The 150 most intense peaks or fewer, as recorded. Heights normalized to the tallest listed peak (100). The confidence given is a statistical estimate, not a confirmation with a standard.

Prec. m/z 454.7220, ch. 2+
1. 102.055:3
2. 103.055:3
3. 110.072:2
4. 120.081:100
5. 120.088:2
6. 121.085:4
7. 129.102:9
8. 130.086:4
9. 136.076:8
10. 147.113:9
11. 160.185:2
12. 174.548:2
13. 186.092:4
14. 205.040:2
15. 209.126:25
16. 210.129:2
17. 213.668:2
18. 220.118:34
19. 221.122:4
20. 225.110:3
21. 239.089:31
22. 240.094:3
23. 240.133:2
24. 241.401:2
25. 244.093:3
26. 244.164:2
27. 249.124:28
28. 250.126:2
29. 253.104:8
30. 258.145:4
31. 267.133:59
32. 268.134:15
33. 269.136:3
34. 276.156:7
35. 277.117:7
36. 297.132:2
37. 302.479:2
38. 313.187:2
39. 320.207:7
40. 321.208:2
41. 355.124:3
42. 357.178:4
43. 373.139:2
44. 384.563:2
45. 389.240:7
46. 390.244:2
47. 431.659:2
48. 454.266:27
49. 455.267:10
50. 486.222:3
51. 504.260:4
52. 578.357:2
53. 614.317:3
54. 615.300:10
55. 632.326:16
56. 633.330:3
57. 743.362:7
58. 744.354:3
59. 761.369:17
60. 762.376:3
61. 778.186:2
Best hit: FEQDLEK
Match confidence: confident
Close rivals: none found
Mods: none; Share of listed intensity explained: 47%; Cleavages seen: 5 of 6; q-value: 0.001; Source protein: Teichoic acid D-alanyltransferase (dltB, Q183T7); Position in protein: 162-168; Organism: Clostridioides difficile; Observed mass: 907.429 Da
Fragment assignments: [(102.055, "immonium E"), (120.081, "immonium F"), (121.085, "immonium F 13C"), (129.102, "y1-H2O"), (130.086, "y1-NH3"), (147.113, "y1"), (244.093, "internal-QD"), (249.124, "a2"), (250.126, "a2 13C"), (258.145, "y2-H2O"), (276.156, "y2"), (277.117, "b2"), (355.124, "internal-EQD-H2O"), (357.178, "internal-QDL"), (373.139, "internal-EQD"), (389.240, "y3"), (390.244, "y3 13C"), (486.222, "internal-EQDL"), (614.317, "y5-H2O"), (615.300, "y5-NH3"), (632.326, "y5"), (633.330, "y5 13C"), (743.362, "y6-H2O"), (761.369, "y6"), (762.376, "y6 13C")]

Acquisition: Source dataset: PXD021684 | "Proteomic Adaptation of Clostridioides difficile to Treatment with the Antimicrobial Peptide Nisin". The sample derives from Clostridioides difficile 630. Digest: trypsin. Frag. method: HCD.